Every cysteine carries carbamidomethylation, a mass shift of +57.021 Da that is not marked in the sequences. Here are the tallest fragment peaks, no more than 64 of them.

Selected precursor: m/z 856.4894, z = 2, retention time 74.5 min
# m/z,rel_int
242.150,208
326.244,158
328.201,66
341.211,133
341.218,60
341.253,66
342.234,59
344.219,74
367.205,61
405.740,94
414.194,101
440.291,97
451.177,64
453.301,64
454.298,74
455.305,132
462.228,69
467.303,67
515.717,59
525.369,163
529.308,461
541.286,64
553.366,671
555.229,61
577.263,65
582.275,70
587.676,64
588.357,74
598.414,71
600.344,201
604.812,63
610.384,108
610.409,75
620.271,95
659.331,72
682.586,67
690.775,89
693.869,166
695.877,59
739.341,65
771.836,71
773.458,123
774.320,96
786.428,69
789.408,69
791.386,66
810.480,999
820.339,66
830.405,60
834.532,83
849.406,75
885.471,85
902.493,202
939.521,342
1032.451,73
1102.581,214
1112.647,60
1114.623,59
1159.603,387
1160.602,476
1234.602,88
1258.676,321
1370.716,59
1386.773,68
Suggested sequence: VLIQVGYEPLAPTVGR
Confidence in the match: 99%
Other possibilities: nothing close
Modifications: none
Elemental formula: C79H130N20O22
Theoretical neutral mass: 1710.9669 Da
Precursor mass error: -1.5 ppm
Explained intensity: 61%
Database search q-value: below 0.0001
Protein: Mitochondrial carrier homolog 2 (MTCH2, Q9N285)
Order taken from the database: V1-I3, P9-L10, P12-R16
Assigned peaks: 529.31 -> y5; 600.34 -> y6; 810.48 -> y8; 405.74 -> y8++; 939.52 -> y9; 1102.58 -> y10; 1159.60 -> y11; 1258.68 -> y12; 693.87 -> y13++; 326.24 -> b3; 454.30 -> b4; 553.37 -> b5; 610.38 -> b6; 773.46 -> b7; 902.49 -> b8; 885.47 -> b8-NH3; 242.15 -> internal IQ; 341.22 -> internal IQV; 1160.60 -> y11 iso1

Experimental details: This sample is of Bos taurus origin. Proteins were digested with trypsin. Acquired on timsTOF Pro.